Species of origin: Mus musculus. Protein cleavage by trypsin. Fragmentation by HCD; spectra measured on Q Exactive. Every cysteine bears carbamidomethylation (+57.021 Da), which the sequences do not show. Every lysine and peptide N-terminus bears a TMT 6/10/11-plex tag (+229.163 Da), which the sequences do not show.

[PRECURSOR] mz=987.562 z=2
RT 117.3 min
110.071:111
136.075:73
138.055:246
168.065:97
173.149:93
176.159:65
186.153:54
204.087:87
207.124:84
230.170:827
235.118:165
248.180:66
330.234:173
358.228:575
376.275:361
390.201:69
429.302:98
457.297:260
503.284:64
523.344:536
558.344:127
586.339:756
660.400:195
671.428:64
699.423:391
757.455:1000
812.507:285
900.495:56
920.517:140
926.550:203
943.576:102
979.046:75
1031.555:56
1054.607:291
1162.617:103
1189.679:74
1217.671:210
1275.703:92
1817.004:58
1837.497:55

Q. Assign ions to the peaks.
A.
376.275,y1+ +K
523.344,y2+ +F
660.400,y3+ +H
757.455,y4+ +P
920.517,y5+ +Y
1162.617,y7+ +NQ
1275.703,y8+ +L
358.228,b1+ +Q
457.297,b2+ +V
586.339,b3+ +E
699.423,b4+ +I
812.507,b5+ +L
926.550,b6+ +N
1054.607,b7+ +Q
1217.671,b8+ +Y
1031.555,y6-NH3+
330.234,a1+
429.302,a2+
558.344,a3+
671.428,a4+
1189.679,a8+
979.046,p-NH3++
207.124,PH-CO internal
235.118,PH internal
110.071,imm(H)
136.075,imm(Y)
230.170,cleaved tag

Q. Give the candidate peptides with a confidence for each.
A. QVEILNQYPHFK
Conf.: 99%

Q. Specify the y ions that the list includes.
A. y1, y2, y3, y4, y5, y7 and y8.

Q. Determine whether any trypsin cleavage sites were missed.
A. Zero missed sites.

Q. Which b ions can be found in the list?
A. b1, b2, b3, b4, b5, b6, b7 and b8.